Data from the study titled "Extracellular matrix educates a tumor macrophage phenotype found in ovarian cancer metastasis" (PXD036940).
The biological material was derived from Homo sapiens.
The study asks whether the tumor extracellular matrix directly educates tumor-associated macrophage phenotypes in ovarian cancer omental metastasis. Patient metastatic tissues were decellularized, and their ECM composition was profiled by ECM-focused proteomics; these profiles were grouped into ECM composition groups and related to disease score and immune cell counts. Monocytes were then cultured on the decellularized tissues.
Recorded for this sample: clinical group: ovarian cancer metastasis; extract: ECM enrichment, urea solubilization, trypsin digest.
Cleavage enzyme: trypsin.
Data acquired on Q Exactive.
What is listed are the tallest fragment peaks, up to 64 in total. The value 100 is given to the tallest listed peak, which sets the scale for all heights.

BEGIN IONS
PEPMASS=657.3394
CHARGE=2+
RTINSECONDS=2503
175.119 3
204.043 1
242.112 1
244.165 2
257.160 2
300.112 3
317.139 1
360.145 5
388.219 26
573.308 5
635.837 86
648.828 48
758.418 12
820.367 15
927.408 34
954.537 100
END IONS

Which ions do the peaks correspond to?
175.119: y1 +R
758.418: y6
954.537: y8 +PV
204.043: b1 +[+43.0058]-C[+57.0215]
360.145: b2 +R
927.408: b7
257.160: y2-NH3
648.828: precursor-NH3++

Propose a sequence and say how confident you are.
{"[+43.0058]-C[+57.0215]RPVNQEIVR": "90%"}

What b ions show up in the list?
b1, b2 and b7.